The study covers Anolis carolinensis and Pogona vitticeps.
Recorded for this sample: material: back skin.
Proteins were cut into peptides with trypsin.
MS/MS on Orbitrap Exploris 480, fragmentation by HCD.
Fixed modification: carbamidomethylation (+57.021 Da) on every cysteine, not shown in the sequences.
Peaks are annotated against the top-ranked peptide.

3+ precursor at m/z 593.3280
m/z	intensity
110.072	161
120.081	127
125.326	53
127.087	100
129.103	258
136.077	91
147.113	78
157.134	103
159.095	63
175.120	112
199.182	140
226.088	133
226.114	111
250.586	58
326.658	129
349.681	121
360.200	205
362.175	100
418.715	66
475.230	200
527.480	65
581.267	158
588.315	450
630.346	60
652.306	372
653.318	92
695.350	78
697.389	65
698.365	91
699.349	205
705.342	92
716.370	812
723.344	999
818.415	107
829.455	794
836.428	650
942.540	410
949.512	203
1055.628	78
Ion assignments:
  175.120 y1+
  360.200 y3+
  475.230 y4+
  588.315 y5+
  716.370 y6+
  829.455 y7+
  942.540 y8+
  1055.628 y9+
  581.267 b5+
  652.306 b6+
  326.658 b6++
  723.344 b7+
  362.175 b7++
  836.428 b8+
  418.715 b8++
  949.512 b9+
  698.365 y6-H2O+
  699.349 y6-NH3+
  349.681 y6-H2O++
  818.415 b8-H2O+
  695.350 a7+
  110.072 immonium H
Likeliest peptide: HTVENAAIILQIDNAR
P(correct): 99%
Runners-up: none in contention
Formula: C76H128N24O25 | Explained intensity: 79% | Cleavages seen: 10 of 15 | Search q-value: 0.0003 | From protein: IF rod domain-containing protein (LOC110074871, A0ABM5GM12) | Organism: Pogona vitticeps | Measured neutral mass: 1776.962 Da | Order not fixed by the main ion series: H1-N5, N14-A15